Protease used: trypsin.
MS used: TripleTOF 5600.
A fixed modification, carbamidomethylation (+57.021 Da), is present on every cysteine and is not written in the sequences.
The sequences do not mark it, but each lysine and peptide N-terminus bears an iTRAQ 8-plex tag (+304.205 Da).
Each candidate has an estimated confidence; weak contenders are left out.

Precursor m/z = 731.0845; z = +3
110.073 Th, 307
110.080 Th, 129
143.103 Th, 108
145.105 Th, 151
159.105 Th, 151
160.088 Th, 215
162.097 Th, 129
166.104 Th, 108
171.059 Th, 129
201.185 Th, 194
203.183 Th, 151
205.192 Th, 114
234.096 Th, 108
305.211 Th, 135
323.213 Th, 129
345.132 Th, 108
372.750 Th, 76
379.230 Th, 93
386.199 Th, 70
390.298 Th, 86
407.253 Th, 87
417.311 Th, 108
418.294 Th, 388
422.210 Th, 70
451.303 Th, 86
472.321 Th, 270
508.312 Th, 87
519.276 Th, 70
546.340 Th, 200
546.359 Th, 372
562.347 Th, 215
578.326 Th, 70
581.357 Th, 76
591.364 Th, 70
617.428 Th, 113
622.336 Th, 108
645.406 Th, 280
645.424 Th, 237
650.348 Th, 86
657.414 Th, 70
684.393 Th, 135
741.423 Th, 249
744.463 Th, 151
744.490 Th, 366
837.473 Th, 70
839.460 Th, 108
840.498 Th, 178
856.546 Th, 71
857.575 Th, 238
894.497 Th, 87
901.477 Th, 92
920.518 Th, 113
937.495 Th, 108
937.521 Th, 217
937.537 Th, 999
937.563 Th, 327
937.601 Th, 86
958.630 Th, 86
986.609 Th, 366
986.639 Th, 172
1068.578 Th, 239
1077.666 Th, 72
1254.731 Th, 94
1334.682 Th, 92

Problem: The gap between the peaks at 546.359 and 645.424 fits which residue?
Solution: A difference of 99.065 is observed; it matches valine (V), residue mass 99.068.

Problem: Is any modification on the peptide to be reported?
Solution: No.

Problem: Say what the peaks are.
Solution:
472.321: y(4)
684.393: y(6) +PD
741.423: y(7) +G
840.498: y(8) +V
937.537: y(9) +P
1068.578: y(10) +M
1334.682: y(12) +EH
418.294: b(1) +L
546.359: b(2) +Q
645.424: b(3) +V
744.490: b(4) +V
857.575: b(5) +L
986.609: b(6) +E
562.347: b(7) 2+ +H
1254.731: b(8) +M
920.518: y(9)-NH3
390.298: a(1)
617.428: a(3)
110.073: imm(H)
305.211: whole tag

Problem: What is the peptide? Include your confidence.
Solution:
1. LQVVLEHMPVGPDAILR, probability 99%

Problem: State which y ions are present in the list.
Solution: y4, y6, y7, y8, y9, y10 and y12.

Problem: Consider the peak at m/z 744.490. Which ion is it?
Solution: m/z 744.490: b(4), the first 4 residues (LQVV), charge 1+.

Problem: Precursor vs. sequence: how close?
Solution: The calculated m/z equals 731.0907; accordingly, the error equals -8.4 ppm.